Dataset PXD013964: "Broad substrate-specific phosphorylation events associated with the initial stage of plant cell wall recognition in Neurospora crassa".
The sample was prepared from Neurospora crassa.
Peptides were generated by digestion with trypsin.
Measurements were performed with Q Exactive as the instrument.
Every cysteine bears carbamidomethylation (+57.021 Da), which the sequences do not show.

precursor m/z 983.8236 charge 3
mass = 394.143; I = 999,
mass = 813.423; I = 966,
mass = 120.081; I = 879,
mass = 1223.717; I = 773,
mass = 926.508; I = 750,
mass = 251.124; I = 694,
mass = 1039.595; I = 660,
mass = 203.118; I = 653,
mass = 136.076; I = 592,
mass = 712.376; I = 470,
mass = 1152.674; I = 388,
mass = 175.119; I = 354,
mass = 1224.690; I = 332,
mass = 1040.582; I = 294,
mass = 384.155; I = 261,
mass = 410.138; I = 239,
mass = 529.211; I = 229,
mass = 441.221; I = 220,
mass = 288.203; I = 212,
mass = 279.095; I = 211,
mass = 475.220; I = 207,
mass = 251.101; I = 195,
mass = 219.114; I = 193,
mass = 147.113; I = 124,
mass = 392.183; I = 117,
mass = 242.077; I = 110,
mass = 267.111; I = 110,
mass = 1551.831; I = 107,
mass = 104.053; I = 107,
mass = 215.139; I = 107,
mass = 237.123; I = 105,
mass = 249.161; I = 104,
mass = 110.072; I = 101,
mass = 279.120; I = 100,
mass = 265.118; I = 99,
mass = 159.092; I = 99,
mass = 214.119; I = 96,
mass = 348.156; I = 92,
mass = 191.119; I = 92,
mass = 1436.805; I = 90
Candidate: FMDYLTYGYMIDNVALLITGTLHER
Confidence: 99%
Lower-ranked matches: none
Modifications: none | Formula: C135H205N31O39S2 | Theoretical neutral mass: 2948.4452 Da | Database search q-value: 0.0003 | Protein: V-type proton ATPase subunit d (vma-6, P53659) | Precursor neutral mass: 2948.449 Da | Residues the ladder does not order: F1-M2, Y4-V14, G20-L22, H23-E24
Peaks accounted for: imm. M = 104.053 | imm. H = 110.072 | imm. F = 120.081 | imm. Y = 136.076 | y1 = 175.119 | int. NV = 214.119 | int. LT = 215.139 | int. TY-CO = 237.123 | a2 = 251.124 | int. TY = 265.118 | int. HE = 267.111 | b2 = 279.120 | int. YGY = 384.155 | int. DYL = 392.183 | b3 = 394.143 | int. MDY = 410.138 | y3 = 441.221 | y6 = 712.376 | y7 = 813.423 | y8 = 926.508 | y9 = 1039.595 | y10 = 1152.674 | y11 = 1223.717